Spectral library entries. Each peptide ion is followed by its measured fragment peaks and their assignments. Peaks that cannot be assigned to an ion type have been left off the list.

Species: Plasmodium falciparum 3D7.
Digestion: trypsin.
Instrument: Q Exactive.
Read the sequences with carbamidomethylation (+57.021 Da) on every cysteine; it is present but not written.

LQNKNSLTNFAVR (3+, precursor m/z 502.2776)
1021.548 [13%] <y9>
907.503 [10%] <y8>
707.386 [53%] <y6>
606.338 [38%] <y5>
492.295 [33%] <y4>
345.225 [28%] <y3>
274.188 [16%] <y2>
257.161 [9%] <y2-NH3>
242.151 [20%] <b2>
225.124 [11%] <b2-NH3>
175.119 [60%] <y1>
158.093 [10%] <y1-NH3>
120.081 [100%] <Imm-F>
Reliability: 99%

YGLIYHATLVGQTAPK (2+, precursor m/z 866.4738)
1488.785 [5%] <b14>
1285.694 [16%] <y12>
1188.645 [5%] <b11>
1131.620 [14%] <b10>
1122.627 [33%] <y11>
1032.551 [11%] <b9>
1014.541 [9%] <b9-H2O>
985.569 [33%] <y10>
919.470 [11%] <b8>
914.531 [21%] <y9>
818.421 [13%] <b7>
813.482 [8%] <y8>
790.427 [8%] <a7>
747.383 [16%] <b6>
719.387 [9%] <a6>
601.331 [24%] <y6>
447.260 [8%] <b4>
419.266 [13%] <a4>
416.250 [9%] <y4>
414.214 [5%] <int. IYH>
372.167 [7%] <int. YHA>
334.177 [54%] <b3>
315.203 [17%] <y3>
301.130 [20%] <int. YH>
284.197 [7%] <int. GLI>
273.135 [8%] <int. YH-CO>
244.166 [100%] <y2>
226.155 [23%] <y2-H2O>
221.092 [27%] <b2>
209.103 [11%] <int. HA>
147.113 [25%] <y1>
136.076 [23%] <Imm-Y>
130.087 [10%] <y1-NH3>
129.103 [32%] <y1-H2O>
Reliability: 99%

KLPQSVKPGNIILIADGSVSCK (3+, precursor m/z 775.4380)
2083.134 [22%] <y20>
1543.823 [26%] <y15>
1275.787 [11%] <b12>
1162.702 [9%] <b11>
1162.613 [20%] <y11>
1134.707 [18%] <a11>
1049.535 [83%] <y10>
823.366 [100%] <y8>
781.499 [14%] <b7>
752.328 [50%] <y7>
653.402 [22%] <b6>
637.301 [60%] <y6>
608.380 [17%] <int. PGNIIL>
580.282 [9%] <y5>
540.318 [23%] <int. PQSVK>
493.247 [14%] <y4>
467.301 [9%] <b4>
412.222 [36%] <int. PQSV>
394.178 [73%] <y3>
382.211 [27%] <int. PGNI>
313.152 [33%] <int. PQS>
307.145 [37%] <y2>
295.142 [12%] <int. PQS-H2O>
269.126 [23%] <int. PGN>
242.188 [26%] <b2>
224.177 [13%] <b2-H2O>
Reliability: 99%